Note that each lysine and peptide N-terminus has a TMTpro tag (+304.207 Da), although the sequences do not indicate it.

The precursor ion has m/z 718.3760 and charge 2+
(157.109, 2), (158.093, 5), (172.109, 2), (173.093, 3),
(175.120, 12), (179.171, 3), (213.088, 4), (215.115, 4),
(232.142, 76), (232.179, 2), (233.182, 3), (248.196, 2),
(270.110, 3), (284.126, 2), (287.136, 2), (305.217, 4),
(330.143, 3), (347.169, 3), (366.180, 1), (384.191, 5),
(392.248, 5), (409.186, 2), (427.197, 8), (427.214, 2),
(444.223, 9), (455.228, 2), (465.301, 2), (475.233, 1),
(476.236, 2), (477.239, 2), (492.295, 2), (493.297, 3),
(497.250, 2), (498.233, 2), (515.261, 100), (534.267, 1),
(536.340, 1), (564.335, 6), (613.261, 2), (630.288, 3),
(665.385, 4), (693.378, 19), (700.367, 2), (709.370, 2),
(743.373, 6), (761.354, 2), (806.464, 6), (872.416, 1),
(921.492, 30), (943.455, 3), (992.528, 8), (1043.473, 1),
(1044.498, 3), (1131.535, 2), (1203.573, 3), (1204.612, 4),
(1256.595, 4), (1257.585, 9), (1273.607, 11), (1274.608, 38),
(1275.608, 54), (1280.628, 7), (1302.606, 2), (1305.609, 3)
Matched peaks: 175.120 [y1] | 232.142 [y2] | 347.169 [y3] | 444.223 [y4] | 515.261 [y5] | 630.288 [y6] | 743.373 [y7] | 872.416 [y8] | 943.455 [y9] | 1044.498 [y10] | 392.248 [b1] | 493.297 [b2] | 564.335 [b3] | 693.378 [b4] | 806.464 [b5] | 921.492 [b6] | 992.528 [b7] | 1204.612 [b9] | 157.109 [y1-H2O] | 158.093 [y1-NH3] | 215.115 [y2-NH3] | 330.143 [y3-NH3] | 427.197 [y4-NH3] | 497.250 [y5-H2O] | 498.233 [y5-NH3] | 613.261 [y6-NH3] | 465.301 [a2] | 536.340 [a3] | 665.385 [a4] | 709.370 [precursor-H2O++] | 173.093 [int TA] | 213.088 [int PD] | 270.110 [int PDG] | 284.126 [int DAP] | 305.217 [cleaved tag]
Possible identities: {"STAEIDAPDGR": 0.99}
PTMs: only the fixed ones
Molecular formula: C53[13C]7H99N15[15N]2O23
Calculated mass: 1434.7275 Da
Explained intensity: 67%
Cleavages seen: 10 of 10
Neutral mass: 1434.737 Da

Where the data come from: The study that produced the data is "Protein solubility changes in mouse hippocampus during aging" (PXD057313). The sample material stems from Mus musculus. Experimental condition: run type: fraction series; material: hippocampus; fraction: 11. The proteins underwent trypsin digestion. Tandem mass spectra were obtained on Orbitrap Exploris 480 by means of HCD fragmentation.